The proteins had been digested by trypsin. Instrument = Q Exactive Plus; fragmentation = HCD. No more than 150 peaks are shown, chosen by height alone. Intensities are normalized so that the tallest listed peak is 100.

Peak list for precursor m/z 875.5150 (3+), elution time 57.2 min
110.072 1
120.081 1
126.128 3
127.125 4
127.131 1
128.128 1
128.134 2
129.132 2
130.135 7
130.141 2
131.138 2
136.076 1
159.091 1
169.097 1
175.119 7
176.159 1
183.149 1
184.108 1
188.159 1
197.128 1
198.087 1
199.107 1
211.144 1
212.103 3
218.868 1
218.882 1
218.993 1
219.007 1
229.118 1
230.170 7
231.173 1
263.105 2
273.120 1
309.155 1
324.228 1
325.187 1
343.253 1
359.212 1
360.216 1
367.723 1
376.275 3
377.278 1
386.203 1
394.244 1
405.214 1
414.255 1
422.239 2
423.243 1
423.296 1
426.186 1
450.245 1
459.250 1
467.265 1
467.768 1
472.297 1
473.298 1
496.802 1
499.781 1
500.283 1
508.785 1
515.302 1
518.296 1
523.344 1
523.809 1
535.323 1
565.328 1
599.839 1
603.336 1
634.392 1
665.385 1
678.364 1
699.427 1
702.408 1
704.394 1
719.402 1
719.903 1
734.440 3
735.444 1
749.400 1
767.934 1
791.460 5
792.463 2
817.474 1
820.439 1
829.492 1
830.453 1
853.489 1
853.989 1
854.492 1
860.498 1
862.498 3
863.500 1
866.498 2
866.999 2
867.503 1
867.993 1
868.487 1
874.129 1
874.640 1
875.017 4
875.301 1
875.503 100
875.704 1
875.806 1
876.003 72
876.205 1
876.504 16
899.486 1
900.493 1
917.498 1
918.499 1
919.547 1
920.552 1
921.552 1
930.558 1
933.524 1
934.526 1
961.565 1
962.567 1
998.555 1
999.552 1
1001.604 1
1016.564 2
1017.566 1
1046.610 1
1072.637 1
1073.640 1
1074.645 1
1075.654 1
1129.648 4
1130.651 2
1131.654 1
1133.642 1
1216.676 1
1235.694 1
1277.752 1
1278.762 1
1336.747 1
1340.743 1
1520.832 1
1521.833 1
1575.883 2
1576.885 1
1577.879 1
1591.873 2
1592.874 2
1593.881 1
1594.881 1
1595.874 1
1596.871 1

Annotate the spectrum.
y(1)+ +K[TMT6plex] = 376.275, y(2)+ +F = 523.344, y(4)+ +PN = 734.440, y(4)++ = 367.723, y(5)+ +G = 791.460, y(6)+ +A = 862.498, y(7)+ +V = 961.565, y(8)+ +L = 1074.645, b(3)+ +[TMT6plex]-MEL = 603.336, b(4)+ +V = 702.408, b(6)+ +QS = 917.498, b(7)+ +V = 1016.564, b(8)+ +L = 1129.648, b(10)+ +PN = 1340.743, y(4)-NH3++ = 359.212, b(6)-H2O+ = 899.486, b(7)-H2O+ = 998.555, int PNP = 309.155, int PLL = 324.228, int LPN = 325.187, int LPNP = 422.239, int PLLV = 423.296, int PNPLL = 535.323, int PNPLLV = 634.392, immonium F = 120.081, cleaved tag = 230.170, reporter ion = 126.128, reporter ion = 127.125, reporter ion = 127.131, reporter ion = 128.128, reporter ion = 128.134, reporter ion = 129.132, reporter ion = 130.135, reporter ion = 130.141, reporter ion = 131.138, cleaved tag M+1 = 231.173, y(1)+ M+1 = 377.278, int LPNP M+1 = 423.243, y(4)+ M+1 = 735.444, y(5)+ M+1 = 792.463, y(6)+ M+1 = 863.500, b(6)-H2O+ M+1 = 900.493, b(6)+ M+1 = 918.499, y(7)+ M+1 = 962.567, b(7)-H2O+ M+1 = 999.552, b(7)+ M+1 = 1017.566, y(8)+ M+1 = 1075.654, b(8)+ M+1 = 1130.651, b(8)+ M+2 = 1131.654

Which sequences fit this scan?
[TMT6plex]-MELVQSVLPNPLLVAGPNFK[TMT6plex]
Confidence: secure, 98%

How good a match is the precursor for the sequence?
The computed m/z is 875.5132; the error is therefore +2.1 ppm.

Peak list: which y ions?
y1, y2, y4, y5, y6, y7 and y8.

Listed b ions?
b3, b4, b6, b7, b8 and b10.